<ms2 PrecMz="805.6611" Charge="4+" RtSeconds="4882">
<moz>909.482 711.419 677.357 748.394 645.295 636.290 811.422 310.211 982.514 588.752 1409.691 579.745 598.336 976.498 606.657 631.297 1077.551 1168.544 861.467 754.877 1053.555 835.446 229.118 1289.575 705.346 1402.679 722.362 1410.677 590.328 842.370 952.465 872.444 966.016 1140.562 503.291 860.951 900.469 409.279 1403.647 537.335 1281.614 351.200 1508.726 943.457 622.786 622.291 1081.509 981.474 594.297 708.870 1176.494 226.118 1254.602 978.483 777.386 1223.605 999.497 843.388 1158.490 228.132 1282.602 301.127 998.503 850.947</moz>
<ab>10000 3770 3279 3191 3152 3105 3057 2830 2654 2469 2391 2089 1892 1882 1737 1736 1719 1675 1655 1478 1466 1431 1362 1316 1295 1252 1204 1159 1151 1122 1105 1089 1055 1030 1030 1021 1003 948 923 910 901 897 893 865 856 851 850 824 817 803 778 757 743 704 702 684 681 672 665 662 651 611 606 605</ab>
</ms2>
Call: AMESHKDEFTIIPVLVGALSESKEQEFGK
Certainty: probable
Bond coverage: 13 of 28
Species: Homo sapiens
Observed mass: 3218.615 Da
Peak identities: {"int(VGA)": 228.13, "int(IPV)": 310.21, "y3": 351.20, "int(PVLV)": 409.28, "int(PVLVGA)": 537.34, "b10-H2O 2+": 579.75, "b10 2+": 588.75, "y17 3+": 606.66, "b11-H2O 2+": 636.29, "b11 2+": 645.30, "y13 2+": 705.35, "y14 2+": 754.88, "y15 2+": 811.42, "y16 2+": 860.95, "y17-H2O 2+": 900.47, "y17 2+": 909.48, "y8": 952.47, "y18 2+": 966.02, "y9": 1081.51, "b10-H2O": 1158.49, "y10": 1168.54, "b10": 1176.49, "y11": 1281.61, "b11": 1289.58, "b12": 1402.68, "y13": 1409.69, "b27 2+": 1508.73}
Likely also present: YHALLIPSCPGALTDLASSGSLAR [z=3] - b2 301.13, y5 503.29, b5 598.34, y7 677.36, b6 711.42, y8 748.39, y10 976.50, b9 998.50, y11 1077.55

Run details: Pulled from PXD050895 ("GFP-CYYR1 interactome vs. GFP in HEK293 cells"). The biological material was derived from Homo sapiens. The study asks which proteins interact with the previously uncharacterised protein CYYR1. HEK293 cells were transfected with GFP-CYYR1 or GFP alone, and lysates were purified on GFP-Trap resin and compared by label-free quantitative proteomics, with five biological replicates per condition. The sample: strain: HEK293; material: cell lysate; extract: GFP-Trap affinity pull-down. Protease for the digest: trypsin. Note that the data were acquired on Q Exactive HF-X with HCD fragmentation.